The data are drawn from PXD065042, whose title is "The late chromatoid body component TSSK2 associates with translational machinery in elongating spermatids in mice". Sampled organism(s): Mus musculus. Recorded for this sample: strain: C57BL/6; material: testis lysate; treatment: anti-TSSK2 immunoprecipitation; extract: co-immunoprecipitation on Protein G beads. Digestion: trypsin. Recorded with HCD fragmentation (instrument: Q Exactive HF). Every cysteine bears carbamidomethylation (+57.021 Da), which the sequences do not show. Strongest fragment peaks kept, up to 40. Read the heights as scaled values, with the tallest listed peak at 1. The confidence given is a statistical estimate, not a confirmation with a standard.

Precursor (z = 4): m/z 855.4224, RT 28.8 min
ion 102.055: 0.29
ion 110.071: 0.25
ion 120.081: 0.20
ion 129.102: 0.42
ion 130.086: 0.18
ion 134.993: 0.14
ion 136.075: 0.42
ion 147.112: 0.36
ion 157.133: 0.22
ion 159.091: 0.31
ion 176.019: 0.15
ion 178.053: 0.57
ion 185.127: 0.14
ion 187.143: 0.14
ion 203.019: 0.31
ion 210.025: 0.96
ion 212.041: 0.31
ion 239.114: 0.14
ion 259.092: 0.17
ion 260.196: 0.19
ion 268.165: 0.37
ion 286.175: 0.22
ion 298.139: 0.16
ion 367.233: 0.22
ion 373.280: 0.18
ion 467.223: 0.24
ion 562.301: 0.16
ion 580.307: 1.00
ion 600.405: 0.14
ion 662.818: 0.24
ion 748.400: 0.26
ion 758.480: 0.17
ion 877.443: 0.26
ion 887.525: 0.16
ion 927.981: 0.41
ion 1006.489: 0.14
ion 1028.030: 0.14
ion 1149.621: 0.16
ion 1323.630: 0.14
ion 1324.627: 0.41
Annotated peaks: 102.055 (immonium E) | 110.071 (immonium H) | 129.102 (y1-H2O) | 130.086 (y1-NH3) | 147.112 (y1) | 157.133 (int. AL-CO) | 185.127 (int. AL) | 187.143 (y3++) | 239.114 (b2) | 259.092 (int. EE) | 260.196 (y2) | 298.139 (int. PAE) | 373.280 (y3) | 467.223 (b4) | 562.301 (b5-H2O) | 580.307 (b5) | 600.405 (y6) | 748.400 (b7) | 758.480 (y8) | 877.443 (b8) | 887.525 (y9) | 927.981 (y20++) | 1006.489 (b9) | 1028.030 (y22++)
Peptide call: HTEVLPAEEENDSLGTESSHGAGALESAAGVLIK (confidence 90%)
PTMs: none; Chemical formula: C144H232N40O56; Calculated mass: 3417.6536 Da; Error: +2.0 ppm; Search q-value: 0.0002; From protein: Enhancer of mRNA-decapping protein 4 (Edc4, Q3UJB9); Position in protein: 474-507; Protein's organism: Mus musculus; Neutral mass: 3417.660 Da; Residues the ladder does not order: H1-T2, E3-V4, P6-A7, E10-D12, S13-L14, G15-L25, S27-A28, A29-V31